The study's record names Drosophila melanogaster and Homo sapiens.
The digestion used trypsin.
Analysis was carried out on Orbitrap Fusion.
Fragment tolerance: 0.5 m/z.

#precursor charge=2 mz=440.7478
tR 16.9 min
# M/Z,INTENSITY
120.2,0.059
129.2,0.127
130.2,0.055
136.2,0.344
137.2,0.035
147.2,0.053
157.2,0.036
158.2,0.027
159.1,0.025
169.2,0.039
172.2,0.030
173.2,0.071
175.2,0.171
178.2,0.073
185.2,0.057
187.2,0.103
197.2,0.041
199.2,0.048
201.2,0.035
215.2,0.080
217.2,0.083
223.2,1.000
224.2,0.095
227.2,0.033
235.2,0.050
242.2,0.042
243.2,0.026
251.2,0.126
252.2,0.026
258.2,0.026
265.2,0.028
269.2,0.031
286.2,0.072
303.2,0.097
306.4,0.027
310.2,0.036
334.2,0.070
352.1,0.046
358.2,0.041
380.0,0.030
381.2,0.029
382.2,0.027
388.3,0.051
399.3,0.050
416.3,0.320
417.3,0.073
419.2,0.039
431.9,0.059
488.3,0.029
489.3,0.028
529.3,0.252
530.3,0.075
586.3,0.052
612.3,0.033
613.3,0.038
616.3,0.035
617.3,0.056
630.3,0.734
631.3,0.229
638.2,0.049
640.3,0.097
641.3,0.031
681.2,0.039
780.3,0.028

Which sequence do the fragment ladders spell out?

Neutral precursor mass: 879.481 Da, from m/z 440.7478 at charge 2+.

The y ions, taken from the C-terminus, build up from water plus a proton (19.018):
y1 175.2: +156.2 = R
y2 303.2: +128.0 = K/Q
y3 416.3: +113.1 = L/I
y4 529.3: +113.0 = L/I
y5 630.3: +101.0 = T
MH+ minus the last y ion: 250.2 = a gap that could be H + L/I, or S + Y

The b series goes from the N-terminus, and its starting value is a proton (1.007):
b2 251.2: +250.2 = a gap that could be H + L/I, or S + Y
b3 352.1: +100.9 = T

From these steps alone: [250.2]TLL(K/Q)R. L = Leu or Ile.

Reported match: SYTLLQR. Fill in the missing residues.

SY accounts for the 250.2 gap (calc. 250.095).
The peptide's calculated mass is 879.481 Da.

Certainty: almost certain
Marked peaks: y1 (175.2) | y2 (303.2) | y3 (416.3) | y4 (529.3) | y5 (630.3) | b2 (251.2) | b3 (352.1) | y1-18 (157.2) | y2-17 (286.2) | y3-17 (399.3) | b3-18 (334.2) | a2 (223.2) | immonium Y (136.2) | y3 iso1 (417.3) | y4 iso1 (530.3) | y5 iso1 (631.3)